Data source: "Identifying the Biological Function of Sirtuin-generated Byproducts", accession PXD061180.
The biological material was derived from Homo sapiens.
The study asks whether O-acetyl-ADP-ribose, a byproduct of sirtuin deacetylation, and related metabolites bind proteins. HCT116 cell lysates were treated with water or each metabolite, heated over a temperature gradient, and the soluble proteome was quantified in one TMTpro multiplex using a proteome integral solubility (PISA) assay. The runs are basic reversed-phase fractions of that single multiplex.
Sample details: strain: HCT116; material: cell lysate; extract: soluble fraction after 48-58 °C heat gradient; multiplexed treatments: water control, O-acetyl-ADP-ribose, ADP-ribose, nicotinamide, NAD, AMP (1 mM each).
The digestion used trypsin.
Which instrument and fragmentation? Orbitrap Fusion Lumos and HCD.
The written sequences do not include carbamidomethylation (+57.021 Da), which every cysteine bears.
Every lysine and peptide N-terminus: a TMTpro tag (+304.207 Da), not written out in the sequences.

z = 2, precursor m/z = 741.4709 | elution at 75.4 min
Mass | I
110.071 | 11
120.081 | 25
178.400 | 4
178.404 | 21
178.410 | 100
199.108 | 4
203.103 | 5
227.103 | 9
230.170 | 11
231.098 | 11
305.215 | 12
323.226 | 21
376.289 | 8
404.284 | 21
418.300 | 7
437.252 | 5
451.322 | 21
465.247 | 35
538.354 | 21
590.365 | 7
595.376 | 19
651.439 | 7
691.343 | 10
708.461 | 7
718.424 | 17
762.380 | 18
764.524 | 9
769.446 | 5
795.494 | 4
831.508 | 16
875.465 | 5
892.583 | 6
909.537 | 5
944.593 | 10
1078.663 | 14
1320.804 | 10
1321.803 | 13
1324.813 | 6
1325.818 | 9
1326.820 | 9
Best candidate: VWQLISK (99%)
Modified residues: only the fixed ones
Calculated monoisotopic mass: 1480.9263 Da
Error: +0.7 ppm
Organism: Homo sapiens
Observed mass: 1480.927 Da
Specificity: one end was not made by the enzyme
Residues the ladder does not order: none
Ion assignments: 538.354 = y2, 404.284 = b1, 451.322 = y1, 718.424 = b3, 831.508 = b4, 1078.663 = y6, 305.215 = tag ion, 944.593 = b5, 764.524 = y4, 376.289 = a1, 651.439 = y3, 590.365 = b2, 892.583 = y5